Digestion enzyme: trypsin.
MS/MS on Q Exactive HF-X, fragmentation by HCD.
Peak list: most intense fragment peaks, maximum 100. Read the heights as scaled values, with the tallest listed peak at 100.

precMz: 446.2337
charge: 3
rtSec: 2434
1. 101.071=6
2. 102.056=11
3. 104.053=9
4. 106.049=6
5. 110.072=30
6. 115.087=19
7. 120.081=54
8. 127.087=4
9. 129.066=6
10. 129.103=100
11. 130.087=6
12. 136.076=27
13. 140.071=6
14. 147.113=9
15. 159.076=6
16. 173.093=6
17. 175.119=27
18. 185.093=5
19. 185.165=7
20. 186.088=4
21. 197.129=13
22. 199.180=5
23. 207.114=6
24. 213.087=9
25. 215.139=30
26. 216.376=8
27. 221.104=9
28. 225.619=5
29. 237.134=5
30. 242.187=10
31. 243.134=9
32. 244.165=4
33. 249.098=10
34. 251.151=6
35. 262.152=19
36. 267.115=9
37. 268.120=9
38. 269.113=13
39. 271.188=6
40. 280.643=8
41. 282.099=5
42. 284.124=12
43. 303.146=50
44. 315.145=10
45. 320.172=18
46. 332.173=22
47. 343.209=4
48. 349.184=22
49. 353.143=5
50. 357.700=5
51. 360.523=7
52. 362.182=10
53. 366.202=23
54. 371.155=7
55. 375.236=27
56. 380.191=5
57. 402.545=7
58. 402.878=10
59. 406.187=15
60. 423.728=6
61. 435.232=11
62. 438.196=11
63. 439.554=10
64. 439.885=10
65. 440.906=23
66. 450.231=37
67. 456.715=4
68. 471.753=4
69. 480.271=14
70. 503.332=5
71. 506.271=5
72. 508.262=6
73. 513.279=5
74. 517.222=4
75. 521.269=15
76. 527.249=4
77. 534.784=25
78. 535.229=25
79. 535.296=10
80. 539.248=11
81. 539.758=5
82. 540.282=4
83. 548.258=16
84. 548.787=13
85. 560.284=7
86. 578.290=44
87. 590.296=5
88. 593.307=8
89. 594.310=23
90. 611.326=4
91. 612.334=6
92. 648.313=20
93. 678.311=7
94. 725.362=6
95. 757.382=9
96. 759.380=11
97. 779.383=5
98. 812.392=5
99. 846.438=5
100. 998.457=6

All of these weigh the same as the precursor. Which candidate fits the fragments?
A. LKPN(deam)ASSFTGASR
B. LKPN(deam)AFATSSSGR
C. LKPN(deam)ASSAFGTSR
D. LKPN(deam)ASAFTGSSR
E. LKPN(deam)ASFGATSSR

Option E: LKPN(deam)ASFGATSSR.

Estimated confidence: very likely, 95%
Assigned peaks: [(175.119, "y1"), (262.152, "y2"), (349.184, "y3"), (450.231, "y4"), (225.619, "y4²⁺"), (521.269, "y5"), (578.290, "y6"), (725.362, "y7"), (812.392, "y8"), (998.457, "y10"), (548.258, "y11²⁺"), (242.187, "b2"), (612.334, "b6"), (560.284, "y6-H2O"), (280.643, "y6-H2O²⁺"), (539.248, "y11-H2O²⁺"), (435.232, "b9-H2O²⁺"), (284.124, "internal PN(deam)A"), (371.155, "internal PN(deam)AS"), (120.081, "Imm-F")]